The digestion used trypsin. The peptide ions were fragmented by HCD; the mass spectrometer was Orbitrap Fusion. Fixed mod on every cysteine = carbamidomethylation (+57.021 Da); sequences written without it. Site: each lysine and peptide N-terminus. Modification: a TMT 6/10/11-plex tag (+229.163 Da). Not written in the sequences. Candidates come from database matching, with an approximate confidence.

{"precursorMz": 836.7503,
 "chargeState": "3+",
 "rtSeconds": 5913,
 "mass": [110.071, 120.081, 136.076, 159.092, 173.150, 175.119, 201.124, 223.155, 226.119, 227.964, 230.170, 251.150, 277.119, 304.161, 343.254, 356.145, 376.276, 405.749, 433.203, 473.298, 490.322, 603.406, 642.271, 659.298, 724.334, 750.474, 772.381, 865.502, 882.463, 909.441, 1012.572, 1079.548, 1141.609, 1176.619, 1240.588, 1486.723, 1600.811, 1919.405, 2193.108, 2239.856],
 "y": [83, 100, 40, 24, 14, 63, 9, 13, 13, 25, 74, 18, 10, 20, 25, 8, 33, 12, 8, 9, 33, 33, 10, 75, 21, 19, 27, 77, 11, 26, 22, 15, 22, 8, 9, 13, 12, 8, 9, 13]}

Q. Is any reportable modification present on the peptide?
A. No modifications to list.

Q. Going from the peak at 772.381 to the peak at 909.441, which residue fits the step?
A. Delta = 137.060; match: histidine (H) (residue mass 137.059).

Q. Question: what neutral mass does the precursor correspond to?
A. 2507.229 Da [(m/z − 1.00728) × 3].

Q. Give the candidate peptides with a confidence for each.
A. LFLFDFEQCGIHLPEEER, confident, 99%

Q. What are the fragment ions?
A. 110.071: Imm-H, 120.081: Imm-F, 175.119: y1, 223.155: internal IH-28, 230.170: tag ion, 251.150: internal IH, 277.119: internal FE, 304.161: y2, 343.254: b1, 356.145: internal PEE, 433.203: y3, 490.322: b2, 603.406: b3, 642.271: y5-17, 659.298: y5, 750.474: b4, 772.381: y6, 865.502: b5, 909.441: y7, 1012.572: b6, 1079.548: y9, 1141.609: b7, 1486.723: b10